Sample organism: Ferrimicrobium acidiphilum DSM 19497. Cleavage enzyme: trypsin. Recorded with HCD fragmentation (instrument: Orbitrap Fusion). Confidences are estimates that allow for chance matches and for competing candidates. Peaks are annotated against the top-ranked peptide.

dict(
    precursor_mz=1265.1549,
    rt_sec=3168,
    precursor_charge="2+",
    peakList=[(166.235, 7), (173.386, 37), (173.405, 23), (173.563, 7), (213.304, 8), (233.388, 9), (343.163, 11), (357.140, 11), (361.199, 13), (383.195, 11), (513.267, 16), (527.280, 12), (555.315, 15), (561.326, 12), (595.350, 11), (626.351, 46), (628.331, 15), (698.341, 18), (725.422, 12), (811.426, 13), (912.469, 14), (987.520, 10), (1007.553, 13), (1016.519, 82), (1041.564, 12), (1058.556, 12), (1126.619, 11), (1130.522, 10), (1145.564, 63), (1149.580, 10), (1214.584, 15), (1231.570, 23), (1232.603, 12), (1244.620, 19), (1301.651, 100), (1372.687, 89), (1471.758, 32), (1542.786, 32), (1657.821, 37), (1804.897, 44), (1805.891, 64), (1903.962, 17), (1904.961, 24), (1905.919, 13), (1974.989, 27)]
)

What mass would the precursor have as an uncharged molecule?
2528.295 Da, from (m/z − 1.00728) × 2.

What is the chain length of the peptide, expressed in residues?
Residues: 24.

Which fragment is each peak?
343.163 [internal-DGAV] | 361.199 [y2] | 383.195 [internal-GVEP] | 555.315 [b6] | 626.351 [b7] | 725.422 [b8] | 987.520 [b10] | 1016.519 [y8] | 1058.556 [b11] | 1145.564 [y9] | 1244.620 [y10] | 1301.651 [y11] | 1372.687 [y12] | 1471.758 [y13] | 1542.786 [y14] | 1657.821 [y15] | 1804.897 [y16] | 1805.891 [y16 isotope] | 1903.962 [y17] | 1904.961 [y17 isotope] | 1974.989 [y18]

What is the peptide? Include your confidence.
VLDGAVAVFDAVAGVEPQTETVWR
Match confidence: 99%
Lower-ranked matches: none

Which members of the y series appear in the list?
y2, y8, y9, y10, y11, y12, y13, y14, y15, y16, y17 and y18.

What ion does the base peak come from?
m/z 1301.651, ion y11, the last 11 residues (GVEPQTETVWR), charge 1+.